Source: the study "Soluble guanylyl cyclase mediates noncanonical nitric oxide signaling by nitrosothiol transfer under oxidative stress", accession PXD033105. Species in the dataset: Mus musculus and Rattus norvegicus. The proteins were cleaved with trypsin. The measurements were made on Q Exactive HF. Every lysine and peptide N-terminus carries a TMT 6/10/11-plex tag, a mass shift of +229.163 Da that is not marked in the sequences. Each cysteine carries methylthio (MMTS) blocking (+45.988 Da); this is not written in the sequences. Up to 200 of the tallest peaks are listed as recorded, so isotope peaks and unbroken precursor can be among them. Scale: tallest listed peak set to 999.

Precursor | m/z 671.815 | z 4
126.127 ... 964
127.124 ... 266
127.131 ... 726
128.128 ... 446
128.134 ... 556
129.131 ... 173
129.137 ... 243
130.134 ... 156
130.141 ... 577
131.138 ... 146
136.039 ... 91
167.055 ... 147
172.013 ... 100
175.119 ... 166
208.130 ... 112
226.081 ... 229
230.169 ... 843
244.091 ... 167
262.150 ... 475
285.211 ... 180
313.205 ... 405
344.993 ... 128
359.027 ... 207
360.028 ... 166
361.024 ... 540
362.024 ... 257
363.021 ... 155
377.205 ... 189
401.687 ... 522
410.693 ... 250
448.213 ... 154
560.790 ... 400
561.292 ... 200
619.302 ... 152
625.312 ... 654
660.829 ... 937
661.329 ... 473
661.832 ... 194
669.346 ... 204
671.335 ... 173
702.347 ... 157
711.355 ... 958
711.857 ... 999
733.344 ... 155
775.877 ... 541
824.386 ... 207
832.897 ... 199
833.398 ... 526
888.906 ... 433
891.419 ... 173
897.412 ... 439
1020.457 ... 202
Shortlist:
  M[Oxidation]QNNSAENETAEGEEKGESR: 99%
Modifications: oxidation on M1
Calculated monoisotopic mass: 2683.2397 Da
Labelled peaks: y1+ (175.119), y2+ (262.150), y4+ (448.213), y8++ (560.790), y9++ (625.312), y10++ (660.829), y11++ (711.355), y12++ (775.877), y13++ (832.897), y14++ (897.412), b1+ (377.205), b3+ (619.302), b4+ (733.344), b6+ (891.419), b7+ (1020.457), y11-H2O++ (702.347), y13-NH3++ (824.386), y14-NH3++ (888.906), b4-CH4SO+ (669.346), int EN-H2O (226.081), int EN (244.091), whole tag (230.169), reporter (126.127), reporter (127.124), reporter (127.131), reporter (128.128), reporter (128.134), reporter (129.131), reporter (129.137), reporter (130.134), reporter (130.141), reporter (131.138), y8++ 13C (561.292), y10++ 13C (661.329), y10++ 13C2 (661.832), y11++ 13C (711.857)